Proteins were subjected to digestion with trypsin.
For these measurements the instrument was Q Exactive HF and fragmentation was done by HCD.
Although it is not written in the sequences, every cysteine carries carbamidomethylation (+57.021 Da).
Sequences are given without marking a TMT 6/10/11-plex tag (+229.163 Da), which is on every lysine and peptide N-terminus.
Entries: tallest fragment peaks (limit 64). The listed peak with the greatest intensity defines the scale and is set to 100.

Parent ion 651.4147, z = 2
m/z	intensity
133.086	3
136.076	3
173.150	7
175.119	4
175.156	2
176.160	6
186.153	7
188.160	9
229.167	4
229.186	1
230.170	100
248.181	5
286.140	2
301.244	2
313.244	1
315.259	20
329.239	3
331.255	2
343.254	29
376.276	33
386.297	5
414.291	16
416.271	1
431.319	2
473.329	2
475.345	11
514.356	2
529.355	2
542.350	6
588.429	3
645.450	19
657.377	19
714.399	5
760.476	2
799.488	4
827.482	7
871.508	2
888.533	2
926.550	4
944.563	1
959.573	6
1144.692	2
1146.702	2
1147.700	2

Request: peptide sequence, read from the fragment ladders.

With a charge of 2+, the precursor at m/z 651.4147 amounts to 1300.815 Da as a neutral molecule.

y series (read from the C-terminus; start 19.018, water plus a proton):
y1 376.276: +357.258 = K(+229.16)
y2 475.345: +99.069 = V
y3 588.429: +113.084 = L/I
y4 645.450: +57.021 = G
y5 760.476: +115.026 = D
y6 888.533: +128.057 = Q
y7 959.573: +71.040 = A
Mass difference, last y ion to MH+: 342.25 = L/I with the terminal +229.16

b series, N-terminal residue first, counted from a proton (1.007):
b1 343.254: +342.247 = L/I with the terminal +229.16
b2 414.291: +71.037 = A
b3 542.350: +128.059 = Q
b4 657.377: +115.027 = D
b5 714.399: +57.022 = G
b6 827.482: +113.083 = L/I
b7 926.550: +99.068 = V
Last b ion to whole peptide (MH+, less water): 357.26 = K(+229.16)

matched_peptide = LAQDGLVK; calculated_mass = 1300.812 Da. The masses do not tell L from I, so that choice is not read from the ladders.

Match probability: 99%
Fragment assignments: y1 376.276, y2 475.345, y3 588.429, y4 645.450, y5 760.476, y6 888.533, y7 959.573, b1 343.254, b2 414.291, b3 542.350, b4 657.377, b5 714.399, b6 827.482, b7 926.550, y6-NH3 871.508, a1 315.259, a2 386.297, a3 514.356, a6 799.488, int. DGL 286.140, cleaved tag 230.170